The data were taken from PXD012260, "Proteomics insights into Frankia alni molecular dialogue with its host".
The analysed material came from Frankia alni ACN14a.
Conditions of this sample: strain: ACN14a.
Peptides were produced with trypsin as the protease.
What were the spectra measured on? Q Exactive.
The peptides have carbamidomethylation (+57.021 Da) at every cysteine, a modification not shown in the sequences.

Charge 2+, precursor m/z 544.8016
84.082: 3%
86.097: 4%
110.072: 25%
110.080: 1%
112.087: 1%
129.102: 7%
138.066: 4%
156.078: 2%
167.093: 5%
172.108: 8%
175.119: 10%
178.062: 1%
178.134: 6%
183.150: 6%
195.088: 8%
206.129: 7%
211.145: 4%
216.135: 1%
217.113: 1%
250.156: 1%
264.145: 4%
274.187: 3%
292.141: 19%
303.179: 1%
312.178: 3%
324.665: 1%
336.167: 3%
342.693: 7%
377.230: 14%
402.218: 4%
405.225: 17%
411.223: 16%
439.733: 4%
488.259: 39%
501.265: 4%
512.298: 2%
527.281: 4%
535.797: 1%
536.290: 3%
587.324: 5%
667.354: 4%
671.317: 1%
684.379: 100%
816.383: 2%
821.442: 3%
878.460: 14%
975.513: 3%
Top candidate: LPGHPVGQQR
Confidence: confident
Alternatives: none found
Mods: none | Matched intensity: 82% | Backbone bonds with an ion: 8 of 9 | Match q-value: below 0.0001 | Protein match: Uncharacterized protein (FRAAL2787, Q0RM21) | Order not shown by the fragments: G7-Q8
Fragment matches: [(175.12, "y1+"), (303.18, "y2+"), (488.26, "y4+"), (587.32, "y5+"), (684.38, "y6+"), (342.69, "y6++"), (821.44, "y7+"), (411.22, "y7++"), (878.46, "y8+"), (439.73, "y8++"), (975.51, "y9+"), (211.15, "b2+"), (405.23, "b4+"), (667.35, "y6-NH3+"), (250.16, "b3-H2O+"), (183.15, "a2+"), (377.23, "a4+"), (535.80, "parent-H2O++"), (536.29, "parent-NH3++"), (167.09, "internal GH-CO"), (195.09, "internal GH"), (292.14, "internal PGH"), (86.10, "imm. L/I"), (110.07, "imm. H"), (112.09, "imm. R-NH3")]